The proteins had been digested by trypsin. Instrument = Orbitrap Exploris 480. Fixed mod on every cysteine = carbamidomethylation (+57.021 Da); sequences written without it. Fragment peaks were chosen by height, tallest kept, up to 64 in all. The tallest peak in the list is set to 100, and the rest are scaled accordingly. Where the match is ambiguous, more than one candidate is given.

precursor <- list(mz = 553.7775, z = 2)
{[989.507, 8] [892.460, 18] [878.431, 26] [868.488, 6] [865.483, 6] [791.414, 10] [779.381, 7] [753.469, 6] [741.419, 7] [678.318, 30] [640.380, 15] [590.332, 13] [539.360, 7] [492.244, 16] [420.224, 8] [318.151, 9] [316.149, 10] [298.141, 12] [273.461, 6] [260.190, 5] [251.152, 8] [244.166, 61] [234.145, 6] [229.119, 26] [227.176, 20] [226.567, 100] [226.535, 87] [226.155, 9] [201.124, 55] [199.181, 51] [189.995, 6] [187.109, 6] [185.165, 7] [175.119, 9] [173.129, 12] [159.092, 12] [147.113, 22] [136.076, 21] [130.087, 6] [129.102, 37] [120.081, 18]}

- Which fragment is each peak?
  {"201.124": "a2", "678.318": "y5", "878.431": "y7", "229.119": "b2", "492.244": "y4", "298.141": "b3-H2O", "159.092": "W immonium", "791.414": "y6", "316.149": "b3", "175.119": "y1"}

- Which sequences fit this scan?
  DLSLWSTER
P(correct): 0.99
Not ruled out: none in contention
Another precursor seems to contribute: KGVLGGGALDTVGIWSK (3+, m/z 553.31): y1 147.113, y2 234.145, y3 420.224, y5 590.332, b8 640.380, b10 868.488